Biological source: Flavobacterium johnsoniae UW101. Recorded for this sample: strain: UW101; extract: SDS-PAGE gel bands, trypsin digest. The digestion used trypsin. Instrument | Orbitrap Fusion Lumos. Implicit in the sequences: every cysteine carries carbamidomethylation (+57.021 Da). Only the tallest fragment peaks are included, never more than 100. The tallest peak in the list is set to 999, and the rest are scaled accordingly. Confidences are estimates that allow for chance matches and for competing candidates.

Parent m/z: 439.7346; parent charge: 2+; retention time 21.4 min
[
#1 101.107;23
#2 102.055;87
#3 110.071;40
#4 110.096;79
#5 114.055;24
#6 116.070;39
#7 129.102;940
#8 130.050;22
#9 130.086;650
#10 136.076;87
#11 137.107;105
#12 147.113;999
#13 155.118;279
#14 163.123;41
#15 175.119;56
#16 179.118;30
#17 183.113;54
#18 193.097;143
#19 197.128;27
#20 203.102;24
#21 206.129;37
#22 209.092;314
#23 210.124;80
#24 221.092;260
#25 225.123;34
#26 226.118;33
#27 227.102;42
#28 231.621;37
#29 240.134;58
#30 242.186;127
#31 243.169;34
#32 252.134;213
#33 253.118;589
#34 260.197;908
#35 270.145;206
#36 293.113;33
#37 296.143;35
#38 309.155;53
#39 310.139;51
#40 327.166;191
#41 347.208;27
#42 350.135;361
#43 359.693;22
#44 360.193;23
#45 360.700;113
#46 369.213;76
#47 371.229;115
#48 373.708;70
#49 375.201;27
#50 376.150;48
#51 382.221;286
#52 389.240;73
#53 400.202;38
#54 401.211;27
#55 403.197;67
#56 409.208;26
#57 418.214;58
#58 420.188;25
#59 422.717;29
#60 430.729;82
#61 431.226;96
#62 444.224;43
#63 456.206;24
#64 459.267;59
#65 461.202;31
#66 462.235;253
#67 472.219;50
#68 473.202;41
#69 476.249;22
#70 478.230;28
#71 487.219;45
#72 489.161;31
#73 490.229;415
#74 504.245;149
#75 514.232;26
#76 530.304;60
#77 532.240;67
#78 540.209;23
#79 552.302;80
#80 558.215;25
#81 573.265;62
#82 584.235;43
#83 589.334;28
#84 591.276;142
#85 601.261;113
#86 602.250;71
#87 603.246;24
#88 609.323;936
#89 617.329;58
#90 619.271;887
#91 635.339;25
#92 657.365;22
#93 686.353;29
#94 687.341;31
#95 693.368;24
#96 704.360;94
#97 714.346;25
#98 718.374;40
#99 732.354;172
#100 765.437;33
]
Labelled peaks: y1+ at 147.113, y1-H2O+ at 129.102, y5+ at 609.323, y2+ at 260.197, b5+ at 619.271, y1-NH3+ at 130.086, b2-NH3+ at 253.118, b4+ at 490.229, int(GYE) at 350.135, int(GY) at 221.092, a4+ at 462.235, b2-H2O+ at 252.134, b2+ at 270.145, b3+ at 327.166, b6+ at 732.354, int(GY-CO) at 193.097, a5+ at 591.276, y2-H2O+ at 242.186, y3-H2O+ at 371.229, b5-H2O+ at 601.261, y6-NH3++ at 360.700, a6+ at 704.360, imm E at 102.055, imm Y at 136.076, prec-H2O++ at 430.729, y4+ at 552.302, y6++ at 369.213, y3+ at 389.240, b5-NH3+ at 602.250, b3-H2O+ at 309.155, b5++ at 310.139, b4-H2O+ at 472.219, b4-NH3+ at 473.202, y2-NH3+ at 243.169, int(YE) at 293.113, int(KGYE) at 478.230, b6-H2O+ at 714.346, a1+ at 114.055, imm K at 101.107
Plausible peptides:
1) [Delta:H(2)C(2)]-DKGYELK | probable
Calculated mass: 877.4545 Da
Matched intensity: 74%
Backbone bonds with an ion: 6 of 6
Observed mass: 877.455 Da
Stretches of unproven order: none